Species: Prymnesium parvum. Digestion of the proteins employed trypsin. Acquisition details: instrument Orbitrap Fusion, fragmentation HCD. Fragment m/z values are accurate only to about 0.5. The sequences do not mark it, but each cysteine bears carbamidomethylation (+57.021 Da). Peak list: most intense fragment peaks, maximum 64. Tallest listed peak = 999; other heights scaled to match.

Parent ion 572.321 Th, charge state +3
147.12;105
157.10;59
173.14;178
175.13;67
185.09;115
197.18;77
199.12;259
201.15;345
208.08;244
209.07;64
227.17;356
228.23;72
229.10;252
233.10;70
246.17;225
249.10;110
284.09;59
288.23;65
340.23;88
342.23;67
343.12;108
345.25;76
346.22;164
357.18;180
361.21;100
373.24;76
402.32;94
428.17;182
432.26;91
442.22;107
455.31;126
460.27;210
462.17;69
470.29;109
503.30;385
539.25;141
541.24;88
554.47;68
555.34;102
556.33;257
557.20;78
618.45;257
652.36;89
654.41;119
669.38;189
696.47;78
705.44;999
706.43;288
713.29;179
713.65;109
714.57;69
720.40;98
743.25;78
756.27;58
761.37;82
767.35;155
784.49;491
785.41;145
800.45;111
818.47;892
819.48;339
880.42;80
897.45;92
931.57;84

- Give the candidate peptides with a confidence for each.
  DIKLENALLSDTGVVK, 99%

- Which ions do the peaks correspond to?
  147.12 → y1
246.17 → y2
345.25 → y3
173.14 → y3^2
402.32 → y4
503.30 → y5
618.45 → y6
705.44 → y7
818.47 → y8
931.57 → y9
229.10 → b2
357.18 → b3
470.29 → b4
713.29 → b6
784.49 → b7
897.45 → b8
340.23 → b3-NH3
767.35 → b7-NH3
201.15 → a2
800.45 → y15^2 or y8-H2O
706.43 → y7 isotope
785.41 → b7 isotope
819.48 → y8 isotope

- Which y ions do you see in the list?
  y1, y2, y3, y4, y5, y6, y7, y8 and y9.

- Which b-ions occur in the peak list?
  b2, b3, b4, b6, b7 and b8.

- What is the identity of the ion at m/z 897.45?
  m/z 897.45 represents b8, namely the first 8 residues (DIKLENAL), charge 1+.